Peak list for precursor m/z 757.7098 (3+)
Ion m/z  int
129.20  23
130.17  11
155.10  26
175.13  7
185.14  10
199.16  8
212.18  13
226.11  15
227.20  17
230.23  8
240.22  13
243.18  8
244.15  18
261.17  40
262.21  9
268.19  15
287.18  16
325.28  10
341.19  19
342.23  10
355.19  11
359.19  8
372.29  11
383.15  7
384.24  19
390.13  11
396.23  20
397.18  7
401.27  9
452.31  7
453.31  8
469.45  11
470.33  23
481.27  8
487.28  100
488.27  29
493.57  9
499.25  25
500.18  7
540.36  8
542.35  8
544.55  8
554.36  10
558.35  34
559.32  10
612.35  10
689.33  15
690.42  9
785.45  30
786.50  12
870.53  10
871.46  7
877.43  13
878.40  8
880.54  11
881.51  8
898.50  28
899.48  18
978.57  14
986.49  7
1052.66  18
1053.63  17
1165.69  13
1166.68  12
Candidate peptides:
#1 KASPGTQDLPGIQTGMMAPENK, 0.99
Modified residues: none | Formula: C95H159N27O33S2 | Calculated mass: 2270.1035 Da | Precursor mass error: +1.8 ppm | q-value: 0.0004 | Precursor neutral mass: 2270.108 Da | Residues the ladder does not order: K1-S3, G5-T6, Q7-D8, P10-G11, Q13-T14, G15-M16, N21-K22
Interpreted peaks:
mz,ion
243.18,y2-H2O
244.15,y2-NH3 or y4(2+)
261.17,y2
287.18,b3
384.24,b4
390.13,y3
487.28,y4
488.27,y4 13C
540.36,y5-H2O
542.35,b6
558.35,y5
559.32,y5 13C
689.33,y6
690.42,y6 13C
785.45,b8
786.50,b8 13C
870.53,a9
877.43,y8
878.40,y8 13C
880.54,b9-H2O
898.50,b9
899.48,b9 13C
978.57,y9 or b10-NH3
1052.66,b11
1165.69,b12

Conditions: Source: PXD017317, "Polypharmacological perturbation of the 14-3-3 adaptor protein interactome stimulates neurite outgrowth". This one is from Rattus norvegicus. The protein sample was treated with trypsin for digestion. Acquired on Orbitrap Fusion. Fragments were measured at unit resolution, so match them within 0.5 m/z.